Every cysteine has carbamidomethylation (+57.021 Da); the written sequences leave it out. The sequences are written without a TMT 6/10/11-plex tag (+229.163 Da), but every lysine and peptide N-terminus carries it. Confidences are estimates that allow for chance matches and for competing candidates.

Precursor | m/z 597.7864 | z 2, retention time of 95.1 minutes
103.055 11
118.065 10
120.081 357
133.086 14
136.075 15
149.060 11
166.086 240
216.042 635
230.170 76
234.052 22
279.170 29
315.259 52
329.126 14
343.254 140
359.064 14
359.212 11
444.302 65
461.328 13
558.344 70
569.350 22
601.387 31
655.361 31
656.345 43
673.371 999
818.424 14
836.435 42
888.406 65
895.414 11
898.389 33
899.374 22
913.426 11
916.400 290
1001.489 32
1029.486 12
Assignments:
mz,ion
166.086,y(1)
279.170,y(2)
343.254,b(1)
444.302,b(2)
558.344,b(3)
673.371,b(4)
916.400,b(5)
1029.486,b(6)
655.361,b(4)-H2O
656.345,b(4)-NH3
898.389,b(5)-H2O
899.374,b(5)-NH3
315.259,a(1)
888.406,a(5)
1001.489,a(6)
359.064,internal-DY(+79.97)
120.081,imm. F
136.075,imm. Y
216.042,imm. Y(ph)
230.170,cleaved tag
Sequences that fit: {"ITNDY(+79.97)IF": "99%"}
Precursor error: +0.8 ppm
Explained intensity: 93%
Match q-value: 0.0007
Protein match: Keratinocyte-associated transmembrane protein 2 (KCT2, Q8NC54)
Residues: 259-265
Precursor neutral mass: 1193.558 Da
Residues whose order the peaks leave open: none

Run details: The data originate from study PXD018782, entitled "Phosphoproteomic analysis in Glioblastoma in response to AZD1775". Source species: Homo sapiens. The sample: strain: patient-derived xenograft line GBM84; material: glioblastoma xenograft tumour tissue; health: glioblastoma; method: TMT6plex labelling. Protease: trypsin. Fragmentation = HCD.